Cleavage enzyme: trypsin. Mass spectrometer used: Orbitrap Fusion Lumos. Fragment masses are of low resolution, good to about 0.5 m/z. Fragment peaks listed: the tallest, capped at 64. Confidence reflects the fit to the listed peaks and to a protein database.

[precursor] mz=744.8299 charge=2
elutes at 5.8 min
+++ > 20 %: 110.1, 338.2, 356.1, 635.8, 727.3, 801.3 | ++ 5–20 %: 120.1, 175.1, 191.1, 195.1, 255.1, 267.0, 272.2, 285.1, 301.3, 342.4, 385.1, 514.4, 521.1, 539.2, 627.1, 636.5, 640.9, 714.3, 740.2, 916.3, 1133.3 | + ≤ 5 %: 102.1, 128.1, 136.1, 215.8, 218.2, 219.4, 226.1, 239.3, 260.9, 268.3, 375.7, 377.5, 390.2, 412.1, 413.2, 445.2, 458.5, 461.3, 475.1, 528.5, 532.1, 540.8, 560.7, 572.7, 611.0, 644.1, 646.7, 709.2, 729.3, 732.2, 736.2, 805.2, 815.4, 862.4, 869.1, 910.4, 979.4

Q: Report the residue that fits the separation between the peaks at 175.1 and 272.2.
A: Measured gap 97.1 versus residue mass 97.1: a match to proline (P).

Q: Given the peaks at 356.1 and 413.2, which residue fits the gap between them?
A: Delta = 57.1; match: glycine (G) (residue mass 57.0).

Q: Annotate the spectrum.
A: 110.1 Imm-H, 120.1 Imm-F, 175.1 y1, 191.1 a2, 255.1 y2-NH3, 272.2 y2, 338.2 b3-H2O, 356.1 b3, 385.1 y3, 413.2 b4, 514.4 y4, 635.8 y11++, 714.3 y6, 801.3 y7, 916.3 y8, 1133.3 y10

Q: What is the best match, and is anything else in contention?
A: AFHGC(cam)DSAEELPR, 0.99

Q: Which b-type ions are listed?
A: b3 and b4.

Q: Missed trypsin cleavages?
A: It has none.

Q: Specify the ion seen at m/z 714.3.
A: m/z 714.3, ion y6, the last 6 residues (AEELPR), charge 1+.